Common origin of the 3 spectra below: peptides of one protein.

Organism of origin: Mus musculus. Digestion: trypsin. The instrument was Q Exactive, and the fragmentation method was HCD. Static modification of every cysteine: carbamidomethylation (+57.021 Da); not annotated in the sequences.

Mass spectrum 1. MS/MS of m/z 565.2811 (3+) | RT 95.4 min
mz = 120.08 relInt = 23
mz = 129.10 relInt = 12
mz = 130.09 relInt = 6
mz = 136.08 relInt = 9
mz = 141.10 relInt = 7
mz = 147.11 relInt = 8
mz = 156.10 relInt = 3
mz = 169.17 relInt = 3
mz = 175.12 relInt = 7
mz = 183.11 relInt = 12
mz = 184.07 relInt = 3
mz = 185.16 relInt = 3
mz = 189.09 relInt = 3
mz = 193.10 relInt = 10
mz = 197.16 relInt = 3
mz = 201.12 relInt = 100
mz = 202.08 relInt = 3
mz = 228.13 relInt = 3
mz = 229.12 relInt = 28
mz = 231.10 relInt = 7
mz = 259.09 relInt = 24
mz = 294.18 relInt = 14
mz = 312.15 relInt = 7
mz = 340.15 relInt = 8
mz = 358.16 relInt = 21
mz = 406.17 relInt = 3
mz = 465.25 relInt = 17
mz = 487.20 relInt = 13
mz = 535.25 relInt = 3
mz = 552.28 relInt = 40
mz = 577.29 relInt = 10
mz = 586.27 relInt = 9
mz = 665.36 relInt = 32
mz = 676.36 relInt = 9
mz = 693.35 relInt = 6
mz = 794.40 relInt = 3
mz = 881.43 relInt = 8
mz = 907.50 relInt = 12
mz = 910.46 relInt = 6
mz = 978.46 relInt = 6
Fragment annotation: 120.08 [immonium F] | 129.10 [y_1-H2O] | 130.09 [y_1-NH3] | 147.11 [y_1] | 184.07 [internal NS-H2O] | 201.12 [a_2] | 202.08 [internal NS] | 228.13 [internal LN] | 229.12 [b_2] | 231.10 [internal EE-CO] | 259.09 [internal EE] | 294.18 [y_2] | 340.15 [b_3-H2O] | 358.16 [b_3] | 406.17 [internal SGNF] | 465.25 [y_4] | 487.20 [b_4] | 535.25 [y_5-NH3] | 552.28 [y_5] | 586.27 [b_5] | 665.36 [y_6] | 794.40 [y_7] | 881.43 [y_8] | 978.46 [y_9-NH3]
Peptide: DLEEVLNSELSGNFK - firm

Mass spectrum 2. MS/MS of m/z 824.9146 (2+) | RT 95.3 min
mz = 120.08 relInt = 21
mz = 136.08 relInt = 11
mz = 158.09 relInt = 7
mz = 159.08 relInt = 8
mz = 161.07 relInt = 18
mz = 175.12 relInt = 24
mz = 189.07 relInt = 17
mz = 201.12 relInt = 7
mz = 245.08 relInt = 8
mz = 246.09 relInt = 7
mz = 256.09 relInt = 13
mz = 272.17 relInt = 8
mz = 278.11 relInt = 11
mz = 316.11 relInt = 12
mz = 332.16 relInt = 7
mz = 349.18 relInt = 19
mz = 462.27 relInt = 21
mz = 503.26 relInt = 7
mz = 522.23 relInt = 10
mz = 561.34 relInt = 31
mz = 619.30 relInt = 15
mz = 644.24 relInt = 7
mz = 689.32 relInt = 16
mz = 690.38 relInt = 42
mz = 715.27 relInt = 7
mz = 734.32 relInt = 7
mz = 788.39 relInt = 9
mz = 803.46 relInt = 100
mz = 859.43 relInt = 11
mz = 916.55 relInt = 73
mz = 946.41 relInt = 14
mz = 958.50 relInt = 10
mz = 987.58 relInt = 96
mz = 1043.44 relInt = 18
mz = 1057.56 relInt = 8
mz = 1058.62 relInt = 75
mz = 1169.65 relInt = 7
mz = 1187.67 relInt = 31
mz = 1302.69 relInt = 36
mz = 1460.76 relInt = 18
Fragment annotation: 158.09 [y_1-NH3] | 159.08 [internal GT] | 161.07 [a_2] | 175.12 [y_1] | 189.07 [b_2] | 201.12 [internal LS] | 245.08 [internal DE] | 246.09 [b_3] | 316.11 [internal DEA] | 332.16 [y_3-NH3] | 349.18 [y_3] | 462.27 [y_4] | 561.34 [y_5] | 644.24 [b_7-H2O] | 690.38 [y_6] | 715.27 [b_8-H2O] | 803.46 [y_7] | 916.55 [y_8] | 987.58 [y_9] | 1058.62 [y_10] | 1169.65 [y_11-H2O] | 1187.67 [y_11] | 1302.69 [y_12] | 1460.76 [y_14]
Peptide: GMGTDEAAIIEVLSSR - firm
Further peaks fit a co-eluting peptide: LPPLPVTPGMEGAGVVVAVGEGVGDR (3+, m/z 825.11): 503.26 [y_5] | 689.32 [y_7] | 788.39 [y_8] | 859.43 [y_9] | 958.50 [y_10] | 1057.56 [y_11]

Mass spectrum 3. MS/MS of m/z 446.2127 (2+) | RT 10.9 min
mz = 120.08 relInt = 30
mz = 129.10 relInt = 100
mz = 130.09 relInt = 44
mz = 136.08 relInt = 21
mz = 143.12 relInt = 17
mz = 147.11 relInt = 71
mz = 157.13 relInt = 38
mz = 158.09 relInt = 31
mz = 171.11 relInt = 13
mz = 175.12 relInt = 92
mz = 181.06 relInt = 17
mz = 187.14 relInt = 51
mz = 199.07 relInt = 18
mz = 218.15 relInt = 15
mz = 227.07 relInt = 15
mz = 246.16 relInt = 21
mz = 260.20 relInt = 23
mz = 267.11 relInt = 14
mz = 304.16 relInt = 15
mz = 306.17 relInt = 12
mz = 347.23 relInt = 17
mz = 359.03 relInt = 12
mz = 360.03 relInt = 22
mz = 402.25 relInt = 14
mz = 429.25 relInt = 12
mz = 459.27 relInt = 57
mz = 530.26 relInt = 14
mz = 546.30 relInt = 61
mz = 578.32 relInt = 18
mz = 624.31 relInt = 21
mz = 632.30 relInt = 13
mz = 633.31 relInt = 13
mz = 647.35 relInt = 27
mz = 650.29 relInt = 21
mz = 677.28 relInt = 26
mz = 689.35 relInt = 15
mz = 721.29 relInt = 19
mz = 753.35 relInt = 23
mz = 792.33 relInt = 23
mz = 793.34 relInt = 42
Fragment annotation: 158.09 [y_1-NH3] | 175.12 [y_1] | 227.07 [b_2-H2O] | 402.25 [y_3] | 459.27 [y_4] | 546.30 [y_5] | 647.35 [y_6]
Peptide: EDTSGNLR - firm

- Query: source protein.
  Annexin A13 (Anxa13, Q99JG3).

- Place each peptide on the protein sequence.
  GMGTDEAAIIEVLSSR (30-45), DLEEVLNSELSGNFK (64-78), EDTSGNLR (143-150).

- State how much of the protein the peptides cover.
  A total of 39 of 317 residues (12%).